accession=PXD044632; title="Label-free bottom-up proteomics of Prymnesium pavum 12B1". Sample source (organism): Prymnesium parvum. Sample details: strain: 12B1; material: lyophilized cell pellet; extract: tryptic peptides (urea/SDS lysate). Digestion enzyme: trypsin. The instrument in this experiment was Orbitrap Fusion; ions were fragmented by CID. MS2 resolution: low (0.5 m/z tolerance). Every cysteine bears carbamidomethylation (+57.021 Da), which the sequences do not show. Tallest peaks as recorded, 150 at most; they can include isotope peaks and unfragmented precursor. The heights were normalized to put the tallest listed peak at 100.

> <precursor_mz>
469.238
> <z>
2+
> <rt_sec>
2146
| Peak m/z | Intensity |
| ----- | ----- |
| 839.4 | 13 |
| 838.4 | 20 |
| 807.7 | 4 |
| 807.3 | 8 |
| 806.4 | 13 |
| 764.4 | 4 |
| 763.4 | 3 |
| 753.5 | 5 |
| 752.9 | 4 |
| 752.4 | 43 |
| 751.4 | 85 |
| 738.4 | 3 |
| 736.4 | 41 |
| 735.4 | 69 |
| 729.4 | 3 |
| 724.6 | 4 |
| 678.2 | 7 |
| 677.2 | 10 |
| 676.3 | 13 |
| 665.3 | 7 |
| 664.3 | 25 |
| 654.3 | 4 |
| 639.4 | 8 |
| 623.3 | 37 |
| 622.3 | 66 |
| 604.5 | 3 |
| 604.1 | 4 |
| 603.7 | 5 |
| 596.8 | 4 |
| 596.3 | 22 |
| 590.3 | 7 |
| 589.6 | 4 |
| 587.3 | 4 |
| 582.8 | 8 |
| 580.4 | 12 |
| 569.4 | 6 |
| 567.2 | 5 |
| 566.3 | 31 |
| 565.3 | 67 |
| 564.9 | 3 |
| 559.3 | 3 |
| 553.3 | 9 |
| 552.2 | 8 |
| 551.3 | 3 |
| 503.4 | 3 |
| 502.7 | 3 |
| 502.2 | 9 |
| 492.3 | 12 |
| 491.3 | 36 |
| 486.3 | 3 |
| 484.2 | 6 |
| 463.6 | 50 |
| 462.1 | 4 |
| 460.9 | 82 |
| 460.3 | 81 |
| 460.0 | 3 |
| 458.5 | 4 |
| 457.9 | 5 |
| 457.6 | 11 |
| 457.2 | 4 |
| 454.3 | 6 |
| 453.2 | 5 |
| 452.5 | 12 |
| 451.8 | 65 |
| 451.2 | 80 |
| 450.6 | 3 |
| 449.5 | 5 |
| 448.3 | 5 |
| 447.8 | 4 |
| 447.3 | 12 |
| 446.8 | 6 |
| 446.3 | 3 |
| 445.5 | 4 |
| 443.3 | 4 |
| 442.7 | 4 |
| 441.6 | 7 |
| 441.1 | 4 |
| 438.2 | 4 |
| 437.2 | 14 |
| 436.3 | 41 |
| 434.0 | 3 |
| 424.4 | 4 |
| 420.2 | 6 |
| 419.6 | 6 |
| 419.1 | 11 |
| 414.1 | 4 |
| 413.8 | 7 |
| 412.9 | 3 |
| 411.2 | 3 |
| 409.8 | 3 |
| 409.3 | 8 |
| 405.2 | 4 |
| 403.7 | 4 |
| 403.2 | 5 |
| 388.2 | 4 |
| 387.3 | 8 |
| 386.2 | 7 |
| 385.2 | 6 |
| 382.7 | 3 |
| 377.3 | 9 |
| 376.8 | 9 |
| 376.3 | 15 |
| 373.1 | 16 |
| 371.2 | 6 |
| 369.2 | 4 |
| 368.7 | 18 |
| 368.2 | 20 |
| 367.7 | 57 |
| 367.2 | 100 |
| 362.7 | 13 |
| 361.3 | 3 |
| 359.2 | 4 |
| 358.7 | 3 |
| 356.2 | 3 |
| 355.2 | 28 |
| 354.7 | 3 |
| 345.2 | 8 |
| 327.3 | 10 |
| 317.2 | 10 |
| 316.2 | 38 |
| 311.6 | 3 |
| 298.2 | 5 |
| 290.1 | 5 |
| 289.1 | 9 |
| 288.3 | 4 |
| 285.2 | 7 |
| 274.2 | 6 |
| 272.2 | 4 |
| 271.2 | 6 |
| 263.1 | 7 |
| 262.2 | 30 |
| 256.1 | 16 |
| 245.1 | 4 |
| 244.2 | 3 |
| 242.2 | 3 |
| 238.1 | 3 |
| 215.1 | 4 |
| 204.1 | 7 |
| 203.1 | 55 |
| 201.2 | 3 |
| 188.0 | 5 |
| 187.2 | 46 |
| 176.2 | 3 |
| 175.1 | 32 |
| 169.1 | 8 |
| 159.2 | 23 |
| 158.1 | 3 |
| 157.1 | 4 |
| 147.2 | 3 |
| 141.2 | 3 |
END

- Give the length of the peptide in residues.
  8 amino acid residues.

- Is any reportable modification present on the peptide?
  Negative.

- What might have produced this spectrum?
  VSSVEFNR
Chance of being right: 99%

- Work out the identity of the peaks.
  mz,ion
175.1,y1
289.1,y2
436.3,y3
565.3,y4
664.3,y5
751.4,y6
376.3,y6^2
838.4,y7
187.2,b2
373.1,b4
502.2,b5
763.4,b7
271.2,y2-H2O
169.1,b2-H2O
256.1,b3-H2O
355.2,b4-H2O
159.2,a2
345.2,a4
460.3,precursor-H2O^2
356.2,b4-H2O M+1
437.2,y3 M+1
566.3,y4 M+1
665.3,y5 M+1
752.4,y6 M+1
839.4,y7 M+1

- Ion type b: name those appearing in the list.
  b2, b4, b5 and b7.

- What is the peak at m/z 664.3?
  m/z 664.3, ion y5, the last 5 residues (VEFNR), charge 1+.